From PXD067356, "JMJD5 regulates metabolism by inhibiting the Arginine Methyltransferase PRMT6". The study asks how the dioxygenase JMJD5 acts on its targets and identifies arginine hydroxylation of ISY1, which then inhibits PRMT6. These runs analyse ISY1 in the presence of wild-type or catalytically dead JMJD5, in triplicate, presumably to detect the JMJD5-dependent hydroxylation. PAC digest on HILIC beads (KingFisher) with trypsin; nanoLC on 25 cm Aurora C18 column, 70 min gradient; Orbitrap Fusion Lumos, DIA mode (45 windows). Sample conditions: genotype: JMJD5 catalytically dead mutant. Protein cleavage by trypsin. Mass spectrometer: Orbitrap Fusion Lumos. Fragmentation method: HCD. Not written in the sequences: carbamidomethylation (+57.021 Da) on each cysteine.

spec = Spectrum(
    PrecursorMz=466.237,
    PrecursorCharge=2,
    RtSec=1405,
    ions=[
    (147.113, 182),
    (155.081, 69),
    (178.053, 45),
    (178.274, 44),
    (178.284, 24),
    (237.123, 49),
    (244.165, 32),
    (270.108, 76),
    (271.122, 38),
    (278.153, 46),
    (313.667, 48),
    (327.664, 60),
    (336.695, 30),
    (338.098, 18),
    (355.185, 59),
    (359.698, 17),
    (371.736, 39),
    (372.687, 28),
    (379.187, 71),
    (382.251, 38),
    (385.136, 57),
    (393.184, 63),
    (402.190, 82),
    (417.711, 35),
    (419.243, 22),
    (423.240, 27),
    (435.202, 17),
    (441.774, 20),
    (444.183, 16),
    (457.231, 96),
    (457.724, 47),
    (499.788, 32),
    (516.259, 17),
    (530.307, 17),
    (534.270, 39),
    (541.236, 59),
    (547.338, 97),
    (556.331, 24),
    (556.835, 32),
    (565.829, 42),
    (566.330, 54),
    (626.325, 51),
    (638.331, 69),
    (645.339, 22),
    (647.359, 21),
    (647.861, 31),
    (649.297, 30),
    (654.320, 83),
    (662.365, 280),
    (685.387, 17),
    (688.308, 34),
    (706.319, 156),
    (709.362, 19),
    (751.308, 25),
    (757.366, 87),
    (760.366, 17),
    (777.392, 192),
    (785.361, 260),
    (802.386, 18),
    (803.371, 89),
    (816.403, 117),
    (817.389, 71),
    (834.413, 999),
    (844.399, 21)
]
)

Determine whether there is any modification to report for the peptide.
Modifications to report: none.

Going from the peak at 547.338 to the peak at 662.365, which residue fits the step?
Subtraction gives 115.027, which matches the residue mass of aspartate (D) (115.027).

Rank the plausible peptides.
PGDDRLMK, probability 0.99

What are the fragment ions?
147.113 [y1], 155.081 [b2], 270.108 [b3], 271.122 [b5++], 278.153 [y2], 327.664 [b6++], 385.136 [b4], 393.184 [b7++], 417.711 [y7++], 444.183 [int. GDDR], 457.231 [precursor-H2O++], 457.724 [precursor-NH3++], 516.259 [int. DRLM], 530.307 [y4-NH3], 541.236 [b5], 547.338 [y4], 626.325 [a6], 645.339 [y5-NH3], 654.320 [b6], 662.365 [y5], 757.366 [a7], 760.366 [y6-NH3], 777.392 [y6], 785.361 [b7], 816.403 [y7-H2O], 817.389 [y7-NH3], 834.413 [y7]

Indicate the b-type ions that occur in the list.
b2, b3, b4, b5, b6 and b7.

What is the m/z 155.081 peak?
The peak at m/z 155.081 is the ion b2, which here means the first 2 residues (PG), charge 1+.

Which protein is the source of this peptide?
Afadin (AFDN, P55196, Homo sapiens), residues 1158 to 1165; the same sequence is also encoded elsewhere (other genes: 1).